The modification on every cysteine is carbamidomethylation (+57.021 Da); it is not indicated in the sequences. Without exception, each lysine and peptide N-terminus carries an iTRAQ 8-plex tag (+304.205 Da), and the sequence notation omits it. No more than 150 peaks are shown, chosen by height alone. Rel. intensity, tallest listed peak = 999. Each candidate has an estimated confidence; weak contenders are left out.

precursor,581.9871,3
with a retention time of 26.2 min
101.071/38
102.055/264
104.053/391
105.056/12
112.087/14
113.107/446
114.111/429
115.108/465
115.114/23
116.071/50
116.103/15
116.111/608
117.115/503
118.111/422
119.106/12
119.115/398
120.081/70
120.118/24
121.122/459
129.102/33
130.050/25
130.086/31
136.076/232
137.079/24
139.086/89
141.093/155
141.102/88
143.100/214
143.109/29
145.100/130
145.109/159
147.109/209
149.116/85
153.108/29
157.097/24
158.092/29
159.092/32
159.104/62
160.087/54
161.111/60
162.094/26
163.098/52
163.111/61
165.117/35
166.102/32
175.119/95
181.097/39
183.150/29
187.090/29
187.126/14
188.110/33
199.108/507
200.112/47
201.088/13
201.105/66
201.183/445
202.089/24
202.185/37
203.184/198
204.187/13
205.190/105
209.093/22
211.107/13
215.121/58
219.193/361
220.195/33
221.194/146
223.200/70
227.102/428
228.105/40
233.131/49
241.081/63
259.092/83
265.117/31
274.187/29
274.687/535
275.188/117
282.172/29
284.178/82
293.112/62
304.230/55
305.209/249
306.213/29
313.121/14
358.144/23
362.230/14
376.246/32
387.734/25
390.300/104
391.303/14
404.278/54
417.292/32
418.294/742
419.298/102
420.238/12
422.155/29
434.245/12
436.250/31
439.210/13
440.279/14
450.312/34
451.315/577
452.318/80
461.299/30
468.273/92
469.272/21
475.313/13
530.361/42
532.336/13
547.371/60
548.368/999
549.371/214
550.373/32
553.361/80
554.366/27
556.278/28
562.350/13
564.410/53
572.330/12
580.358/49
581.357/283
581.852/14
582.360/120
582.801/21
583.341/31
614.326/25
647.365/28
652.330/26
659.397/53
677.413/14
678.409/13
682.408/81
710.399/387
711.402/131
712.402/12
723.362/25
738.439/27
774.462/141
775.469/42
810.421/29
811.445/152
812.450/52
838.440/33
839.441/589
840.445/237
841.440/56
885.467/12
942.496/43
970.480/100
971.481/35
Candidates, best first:
1) LYEEMPEPK [almost certain, 99%]
Mods: only the fixed ones
Molecular formula: C65[13C]14H126N16[15N]2O23S
Mass error: +1.2 ppm
Share of listed intensity explained: 69%
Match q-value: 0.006
Protein match: NAD(P)H-quinone oxidoreductase subunit K (ndhK, B0JSV5)
Residues: 112-120
Residues whose order the peaks leave open: Y2-E3
Interpreted peaks:
102.055,Imm-E
104.053,Imm-M
105.056,Imm-M M+1
113.107,tag reporter
114.111,tag reporter
115.108,tag reporter
115.114,tag reporter
116.103,tag reporter
116.111,tag reporter
117.115,tag reporter
118.111,tag reporter
119.106,tag reporter
119.115,tag reporter
120.118,tag reporter
121.122,tag reporter
136.076,Imm-Y
137.079,Imm-Y M+1
199.108,PE-CO internal
200.112,PE-CO internal M+1
209.093,PE-H2O internal
227.102,PE internal
228.105,PE internal M+1
241.081,EE-H2O internal
259.092,EE internal
265.117,YE-CO internal
274.687,y2++
275.188,y2++ M+1
293.112,YE internal
305.209,tag ion
306.213,tag ion M+1
358.144,EMP internal
387.734,y4++
390.300,a1
391.303,a1 M+1
418.294,b1
419.298,b1 M+1
422.155,YEE internal
451.315,y1
452.318,y1 M+1
530.361,y2-H2O
548.368,y2
549.371,y2 M+1
550.373,y2 M+2
553.361,a2
554.366,a2 M+1
659.397,y3-H2O
677.413,y3
682.408,a3
710.399,b3
711.402,b3 M+1
712.402,b3 M+2
774.462,y4
775.469,y4 M+1
811.445,a4
812.450,a4 M+1
839.441,b4
840.445,b4 M+1
970.480,b5
971.481,b5 M+1

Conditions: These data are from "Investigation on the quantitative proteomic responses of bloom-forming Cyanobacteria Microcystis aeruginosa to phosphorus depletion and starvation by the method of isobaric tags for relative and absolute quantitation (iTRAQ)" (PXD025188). This one is from Microcystis aeruginosa. Experimental condition: strain: FACHB-905; material: cells; medium: BG-11 with varied phosphorus; time: 7 days; mixed conditions: phosphorus 5.4 mg/L (2 replicates), 0.054 mg/L (3 replicates), 0 mg/L (3 replicates); fraction: SCX fraction 6. Proteins were proteolysed with trypsin. These are HCD spectra acquired on Q Exactive HF.